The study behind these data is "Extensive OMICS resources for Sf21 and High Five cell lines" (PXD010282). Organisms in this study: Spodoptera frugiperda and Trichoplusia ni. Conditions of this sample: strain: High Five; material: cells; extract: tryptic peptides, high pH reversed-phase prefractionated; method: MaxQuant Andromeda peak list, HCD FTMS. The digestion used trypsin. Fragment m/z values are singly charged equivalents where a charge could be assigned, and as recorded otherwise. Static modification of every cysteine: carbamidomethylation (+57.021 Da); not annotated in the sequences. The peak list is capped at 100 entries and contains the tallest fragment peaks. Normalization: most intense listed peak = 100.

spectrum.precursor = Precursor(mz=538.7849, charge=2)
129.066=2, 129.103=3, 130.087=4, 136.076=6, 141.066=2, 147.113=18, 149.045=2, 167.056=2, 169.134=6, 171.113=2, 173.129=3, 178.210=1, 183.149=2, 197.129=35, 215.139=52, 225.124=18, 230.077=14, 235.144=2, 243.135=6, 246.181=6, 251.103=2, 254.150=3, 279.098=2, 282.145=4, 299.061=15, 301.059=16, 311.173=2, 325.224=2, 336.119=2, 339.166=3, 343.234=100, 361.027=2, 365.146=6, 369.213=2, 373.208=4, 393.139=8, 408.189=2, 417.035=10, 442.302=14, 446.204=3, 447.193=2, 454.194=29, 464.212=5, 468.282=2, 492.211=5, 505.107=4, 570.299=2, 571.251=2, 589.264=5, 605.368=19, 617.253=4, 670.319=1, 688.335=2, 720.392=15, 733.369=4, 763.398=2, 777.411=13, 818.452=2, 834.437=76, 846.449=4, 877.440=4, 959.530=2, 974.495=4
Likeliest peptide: ELGGDYVPVK (confident)
Modified residues: none
Formula: C49H77N11O16
Precursor mass error: +0.3 ppm
Backbone bonds with an ion: 8 of 9
Protein: PAX3- and PAX7-binding protein 1-like (LOC113493050, A0A7E5VEB0)
Position in protein: 194-203
Observed mass: 1075.555 Da
Order not shown by the fragments: E1-L2
Matched peaks: y1-H2O = 129.103, y1-NH3 = 130.087, imm Y = 136.076, y1 = 147.113, internal VP-CO = 169.134, internal LG = 171.113, internal VP = 197.129, a2 = 215.139, b2-H2O = 225.124, internal GGD = 230.077, b2 = 243.135, y2 = 246.181, internal DY-CO = 251.103, internal DY = 279.098, b3-H2O = 282.145, y3-H2O = 325.224, internal GDY = 336.119, b4-H2O = 339.166, y3 = 343.234, internal GGDY = 393.139, y4 = 442.302, b5-H2O = 454.194, y5 = 605.368, b6-H2O = 617.253, y6 = 720.392, y7 = 777.411, y8 = 834.437